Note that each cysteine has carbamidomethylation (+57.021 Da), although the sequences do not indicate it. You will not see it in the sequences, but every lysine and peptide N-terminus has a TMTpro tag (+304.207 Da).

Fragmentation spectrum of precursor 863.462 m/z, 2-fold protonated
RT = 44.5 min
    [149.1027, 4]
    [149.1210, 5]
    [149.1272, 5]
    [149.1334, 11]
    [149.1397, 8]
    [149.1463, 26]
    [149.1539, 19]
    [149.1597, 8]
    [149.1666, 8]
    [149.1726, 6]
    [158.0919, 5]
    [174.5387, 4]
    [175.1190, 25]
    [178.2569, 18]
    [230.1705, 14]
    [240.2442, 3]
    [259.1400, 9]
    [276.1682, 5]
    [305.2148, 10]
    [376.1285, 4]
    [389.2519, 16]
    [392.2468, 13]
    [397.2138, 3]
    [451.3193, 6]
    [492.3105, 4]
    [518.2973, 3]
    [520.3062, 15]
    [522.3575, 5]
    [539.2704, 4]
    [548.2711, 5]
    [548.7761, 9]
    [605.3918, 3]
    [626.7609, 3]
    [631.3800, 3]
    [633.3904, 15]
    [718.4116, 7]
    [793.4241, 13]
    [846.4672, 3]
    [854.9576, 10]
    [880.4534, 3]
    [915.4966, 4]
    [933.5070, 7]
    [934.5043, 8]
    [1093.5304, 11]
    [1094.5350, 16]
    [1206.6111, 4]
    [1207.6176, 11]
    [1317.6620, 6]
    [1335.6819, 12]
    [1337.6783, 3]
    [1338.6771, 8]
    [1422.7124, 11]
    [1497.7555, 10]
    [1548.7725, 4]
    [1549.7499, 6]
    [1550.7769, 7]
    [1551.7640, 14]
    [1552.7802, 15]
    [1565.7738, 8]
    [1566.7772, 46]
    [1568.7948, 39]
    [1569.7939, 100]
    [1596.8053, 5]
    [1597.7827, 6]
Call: SQLCSQSLEITR - high
Monoisotopic mass: 1724.9052 Da | Intensity explained: 30% | Backbone bonds with an ion: 11 of 11 | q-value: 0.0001 | Protein match: General vesicular transport factor p115 (Uso1, Q9Z1Z0) | Taxon: Mus musculus | Order taken from the database: none
Fragment assignments: y1 175.1190, y2 276.1682, y3 389.2519, y4 518.2973, y5 631.3800, y6 718.4116, y7 846.4672, y8 933.5070, y9 1093.5304, y10 1206.6111, b1 392.2468, b2 520.3062, b3 633.3904, b4 793.4241, b5 880.4534, b9 1337.6783, y1-NH3 158.0919, y2-NH3 259.1400, y8-H2O 915.4966, y11-NH3 1317.6620, a2 492.3105, a3 605.3918, parent-NH3^2 854.9576, internal-CSQ 376.1285, tag ion 305.2148, y8 iso1 934.5043

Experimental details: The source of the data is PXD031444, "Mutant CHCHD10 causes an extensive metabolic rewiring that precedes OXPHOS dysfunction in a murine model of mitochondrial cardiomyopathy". The sample under study is from Mus musculus. Recorded for this sample: material: heart. The peptides result from digestion with trypsin. The spectra come from Orbitrap Fusion Lumos, and fragmentation was by HCD.